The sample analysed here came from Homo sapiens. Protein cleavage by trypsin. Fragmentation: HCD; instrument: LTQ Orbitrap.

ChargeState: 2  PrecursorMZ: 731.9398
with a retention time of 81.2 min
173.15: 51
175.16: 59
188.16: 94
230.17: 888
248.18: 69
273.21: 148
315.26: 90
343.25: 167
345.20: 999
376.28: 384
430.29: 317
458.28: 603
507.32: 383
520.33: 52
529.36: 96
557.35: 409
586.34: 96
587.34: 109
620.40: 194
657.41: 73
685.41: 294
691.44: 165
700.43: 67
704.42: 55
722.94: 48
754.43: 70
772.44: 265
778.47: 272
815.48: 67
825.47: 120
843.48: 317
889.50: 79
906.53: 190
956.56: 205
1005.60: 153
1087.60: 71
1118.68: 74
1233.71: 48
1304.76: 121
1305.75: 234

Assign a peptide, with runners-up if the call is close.
(tmt)-DIVQSAIMK(tmt) [99%]

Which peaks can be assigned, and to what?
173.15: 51 ?
175.16: 59 ?
188.16: 94 ?
230.17: 888 cleaved tag
248.18: 69 ?
273.21: 148 ?
315.26: 90 ?
343.25: 167 ?
345.20: 999 b1
376.28: 384 y1
430.29: 317 a2
458.28: 603 b2
507.32: 383 y2
520.33: 52 ?
529.36: 96 a3
557.35: 409 b3
586.34: 96 ?
587.34: 109 ?
620.40: 194 y3
657.41: 73 a4
685.41: 294 b4
691.44: 165 y4
700.43: 67 ?
704.42: 55 ?
722.94: 48 precursor-H2O++
754.43: 70 b5-H2O
772.44: 265 b5
778.47: 272 y5
815.48: 67 a6
825.47: 120 b6-H2O
843.48: 317 b6
889.50: 79 y6-NH3
906.53: 190 y6
956.56: 205 b7
1005.60: 153 y7
1087.60: 71 b8
1118.68: 74 y8
1233.71: 48 ?
1304.76: 121 ?
1305.75: 234 ?

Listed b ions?
b1, b2, b3, b4, b5, b6, b7 and b8.

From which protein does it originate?
NBAS subunit of NRZ tethering complex (NBAS, A2RRP1), residues 2035 to 2043.

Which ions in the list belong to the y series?
y1, y2, y3, y4, y5, y6, y7 and y8.

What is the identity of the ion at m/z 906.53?
The identity of the m/z 906.53 peak is y6: the last 6 residues (QSAIMK), charge 1+.